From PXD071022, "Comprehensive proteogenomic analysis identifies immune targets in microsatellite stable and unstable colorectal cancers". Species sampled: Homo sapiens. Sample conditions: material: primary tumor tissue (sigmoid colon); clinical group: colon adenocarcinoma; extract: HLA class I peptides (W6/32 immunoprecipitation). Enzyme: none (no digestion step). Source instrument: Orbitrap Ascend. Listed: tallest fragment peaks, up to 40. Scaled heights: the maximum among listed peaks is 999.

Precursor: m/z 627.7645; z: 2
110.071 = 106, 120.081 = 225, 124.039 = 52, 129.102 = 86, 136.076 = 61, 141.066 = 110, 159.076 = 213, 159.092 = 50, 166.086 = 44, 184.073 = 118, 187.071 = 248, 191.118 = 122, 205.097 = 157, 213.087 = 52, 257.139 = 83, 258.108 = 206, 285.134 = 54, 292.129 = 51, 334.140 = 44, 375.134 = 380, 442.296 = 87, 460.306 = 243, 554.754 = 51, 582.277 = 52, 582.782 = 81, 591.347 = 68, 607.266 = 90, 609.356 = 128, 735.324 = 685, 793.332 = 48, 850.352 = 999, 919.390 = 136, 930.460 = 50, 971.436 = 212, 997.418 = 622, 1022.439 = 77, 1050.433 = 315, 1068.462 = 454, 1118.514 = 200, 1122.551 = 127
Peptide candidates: {"GEAFDGARDMW": "almost certain"}
Mods: none
Precursor mass error: +0.7 ppm
Bonds covered: 7 of 10
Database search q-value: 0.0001
Measured neutral mass: 1253.514 Da
Order taken from the database: G1-E2, G6-A7, R8-D9
Assigned peaks:
m/z 205.097: y1
m/z 607.266: y4
m/z 735.324: y6
m/z 850.352: y7
m/z 997.418: y8
m/z 1068.462: y9
m/z 187.071: b2
m/z 258.108: b3
m/z 919.390: b9
m/z 1050.433: b10
m/z 159.076: a2
m/z 1022.439: a10
m/z 334.140: internal AFD
m/z 120.081: imm F
m/z 159.092: imm W